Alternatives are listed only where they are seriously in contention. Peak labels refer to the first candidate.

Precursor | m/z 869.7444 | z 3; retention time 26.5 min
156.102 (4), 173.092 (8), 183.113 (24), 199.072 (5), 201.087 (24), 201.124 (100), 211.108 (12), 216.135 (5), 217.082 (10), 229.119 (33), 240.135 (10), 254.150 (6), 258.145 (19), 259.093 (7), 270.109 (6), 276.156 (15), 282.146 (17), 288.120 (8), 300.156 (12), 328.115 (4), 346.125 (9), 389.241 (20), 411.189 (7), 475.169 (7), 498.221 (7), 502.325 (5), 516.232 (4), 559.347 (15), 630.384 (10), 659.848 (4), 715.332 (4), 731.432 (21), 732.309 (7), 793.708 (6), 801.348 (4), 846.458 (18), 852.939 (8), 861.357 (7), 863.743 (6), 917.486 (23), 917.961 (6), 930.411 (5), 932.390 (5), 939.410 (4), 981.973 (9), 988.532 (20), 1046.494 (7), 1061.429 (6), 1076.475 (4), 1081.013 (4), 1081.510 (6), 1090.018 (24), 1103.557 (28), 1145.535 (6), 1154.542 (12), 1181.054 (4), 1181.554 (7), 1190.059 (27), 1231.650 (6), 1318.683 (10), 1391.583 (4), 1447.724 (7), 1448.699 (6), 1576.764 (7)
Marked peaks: 276.16 -> y2, 389.24 -> y3, 502.33 -> y4, 559.35 -> y5, 630.38 -> y6, 731.43 -> y7, 846.46 -> y8, 988.53 -> y10, 1103.56 -> y11, 1231.65 -> y12, 1318.68 -> y13, 659.85 -> y13++, 1447.72 -> y14, 1576.76 -> y15, 852.94 -> y16++, 981.97 -> y18++, 1046.49 -> y19++, 1090.02 -> y20++, 1154.54 -> y21++, 1190.06 -> y22++, 793.71 -> y22+++, 229.12 -> b2, 300.16 -> b3, 516.23 -> b5, 258.15 -> y2-H2O, 1081.01 -> y20-H2O++, 1081.51 -> y20-NH3++, 1145.54 -> y21-H2O++, 1181.05 -> y22-H2O++, 1181.55 -> y22-NH3++, 211.11 -> b2-H2O, 282.15 -> b3-H2O, 411.19 -> b4-H2O, 498.22 -> b5-H2O, 801.35 -> b14-H2O++, 201.12 -> a2, 863.74 -> p-H2O+++, 173.09 -> internal-TA, 199.07 -> internal-ES-H2O, 201.09 -> internal-AE, 216.14 -> internal-SK, 217.08 -> internal-ES, 259.09 -> internal-EE, 270.11 -> internal-AES-H2O, 288.12 -> internal-AES, 328.12 -> internal-ESE-H2O, 346.13 -> internal-ESE, 475.17 -> internal-ESEE
Top hit: EVAESEEEKEESKDAADTAGLLEK
Match confidence: confident
Cleavages seen: 19 of 23

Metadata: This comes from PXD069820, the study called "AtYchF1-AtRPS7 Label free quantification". The sample under study is from Arabidopsis thaliana. Sample details: material: whole seedlings; time: 11 days old. Protease: trypsin. Measured on Orbitrap Fusion Lumos (HCD).